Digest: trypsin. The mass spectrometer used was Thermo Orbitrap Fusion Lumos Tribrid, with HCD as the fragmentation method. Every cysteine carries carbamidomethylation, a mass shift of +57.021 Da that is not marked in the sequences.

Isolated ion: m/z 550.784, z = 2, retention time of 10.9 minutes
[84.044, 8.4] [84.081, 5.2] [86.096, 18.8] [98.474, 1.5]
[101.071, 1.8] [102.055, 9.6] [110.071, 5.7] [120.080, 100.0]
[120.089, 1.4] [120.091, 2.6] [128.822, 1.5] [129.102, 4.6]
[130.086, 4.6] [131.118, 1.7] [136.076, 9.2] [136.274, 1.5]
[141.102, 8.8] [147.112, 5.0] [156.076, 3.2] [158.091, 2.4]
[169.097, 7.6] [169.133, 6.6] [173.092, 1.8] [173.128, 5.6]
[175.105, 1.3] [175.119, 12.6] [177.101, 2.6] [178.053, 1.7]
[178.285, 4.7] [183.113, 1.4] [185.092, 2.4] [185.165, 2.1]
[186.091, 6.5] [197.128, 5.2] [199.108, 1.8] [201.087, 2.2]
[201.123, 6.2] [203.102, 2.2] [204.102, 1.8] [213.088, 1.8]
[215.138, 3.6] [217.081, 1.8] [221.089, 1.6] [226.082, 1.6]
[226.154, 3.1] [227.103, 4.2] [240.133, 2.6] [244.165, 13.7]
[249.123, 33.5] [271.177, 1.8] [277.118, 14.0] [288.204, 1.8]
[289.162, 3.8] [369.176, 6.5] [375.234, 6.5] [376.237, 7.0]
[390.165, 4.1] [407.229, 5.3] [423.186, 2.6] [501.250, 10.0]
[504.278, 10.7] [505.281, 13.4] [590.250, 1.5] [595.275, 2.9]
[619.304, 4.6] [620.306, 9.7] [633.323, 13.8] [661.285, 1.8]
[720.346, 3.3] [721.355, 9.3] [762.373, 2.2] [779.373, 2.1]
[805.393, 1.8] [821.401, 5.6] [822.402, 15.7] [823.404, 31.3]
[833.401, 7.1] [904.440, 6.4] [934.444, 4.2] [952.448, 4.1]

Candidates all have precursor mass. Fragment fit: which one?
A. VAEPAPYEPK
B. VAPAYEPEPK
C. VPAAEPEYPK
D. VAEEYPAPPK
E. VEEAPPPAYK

Answer: C
Matched b and y ions by option: 4 for A, 5 for B, 8 for C, 3 for D and 3 for E.

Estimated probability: 99%
Interpreted peaks:
  84.04 imm(E-H2O)
  84.08 imm(K-NH3)
  102.06 imm(E)
  129.10 y1-H2O+
  130.09 y1-NH3+
  136.08 imm(Y)
  147.11 y1+
  169.13 a2+
  197.13 b2+
  226.15 y2-H2O+
  244.17 y2+
  407.23 y3+
  501.25 y9++
  633.32 y5+
  833.40 y7+
  904.44 y8+